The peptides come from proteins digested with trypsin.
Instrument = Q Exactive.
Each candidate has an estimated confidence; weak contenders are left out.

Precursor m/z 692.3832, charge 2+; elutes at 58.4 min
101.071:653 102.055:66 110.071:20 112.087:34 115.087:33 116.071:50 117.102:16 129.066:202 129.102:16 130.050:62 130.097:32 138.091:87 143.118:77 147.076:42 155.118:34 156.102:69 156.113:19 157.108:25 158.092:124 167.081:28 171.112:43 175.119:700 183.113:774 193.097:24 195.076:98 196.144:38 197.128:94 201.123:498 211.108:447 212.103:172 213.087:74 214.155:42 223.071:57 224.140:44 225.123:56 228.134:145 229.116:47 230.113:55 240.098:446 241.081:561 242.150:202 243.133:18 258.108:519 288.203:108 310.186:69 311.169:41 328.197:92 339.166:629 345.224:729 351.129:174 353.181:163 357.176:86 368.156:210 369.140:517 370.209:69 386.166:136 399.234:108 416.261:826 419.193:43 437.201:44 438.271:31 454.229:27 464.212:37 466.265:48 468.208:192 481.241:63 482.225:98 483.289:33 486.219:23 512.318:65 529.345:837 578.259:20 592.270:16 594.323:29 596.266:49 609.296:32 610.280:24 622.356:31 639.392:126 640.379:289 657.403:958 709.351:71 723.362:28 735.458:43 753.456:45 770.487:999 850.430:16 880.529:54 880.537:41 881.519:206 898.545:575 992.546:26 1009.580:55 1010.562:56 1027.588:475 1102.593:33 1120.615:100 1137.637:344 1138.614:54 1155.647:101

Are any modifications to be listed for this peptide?
No, none.

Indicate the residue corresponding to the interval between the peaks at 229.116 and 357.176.
The peaks are 128.060 apart, matching glutamine (Q) with residue mass 128.059.

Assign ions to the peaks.
- 175.119: y1
- 288.203: y2
- 345.224: y3
- 416.261: y4
- 529.345: y5
- 657.403: y6
- 770.487: y7
- 898.545: y8
- 1027.588: y9
- 1155.647: y10
- 229.116: b2
- 357.176: b3
- 486.219: b4
- 157.108: y1-H2O
- 158.092: y1-NH3
- 328.197: y3-NH3
- 399.234: y4-NH3
- 512.318: y5-NH3
- 640.379: y6-NH3
- 753.456: y7-NH3
- 881.519: y8-NH3
- 1009.580: y9-H2O
- 1010.562: y9-NH3
- 1137.637: y10-H2O
- 1138.614: y10-NH3
- 211.108: b2-H2O
- 339.166: b3-H2O
- 468.208: b4-H2O
- 596.266: b5-H2O
- 709.351: b6-H2O
- 102.055: a1
- 201.123: a2
- 129.066: int AG
- 143.118: int GI-CO
- 171.112: int GI
- 214.155: int QL-CO
- 228.134: int VQ
- 230.113: int QE-CO
- 240.098: int QE-H2O
- 242.150: int QL
- 258.108: int QE
- 368.156: int QEQ-H2O
- 370.209: int QLQ
- 386.166: int QEQ
- 483.289: int QLQL
- 101.071: immonium Q
- 112.087: immonium R-NH3

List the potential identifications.
EVQEQLQLAGIR
Match probability: 0.99

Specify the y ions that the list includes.
y1, y2, y3, y4, y5, y6, y7, y8, y9 and y10.

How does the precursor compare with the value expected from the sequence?
A theoretical m/z of 692.3832 puts the error at +0.1 ppm.

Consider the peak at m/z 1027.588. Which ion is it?
m/z: 1027.588 | Ion: y9 | Description: the last 9 residues (EQLQLAGIR), charge 1+

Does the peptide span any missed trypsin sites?
No site was missed.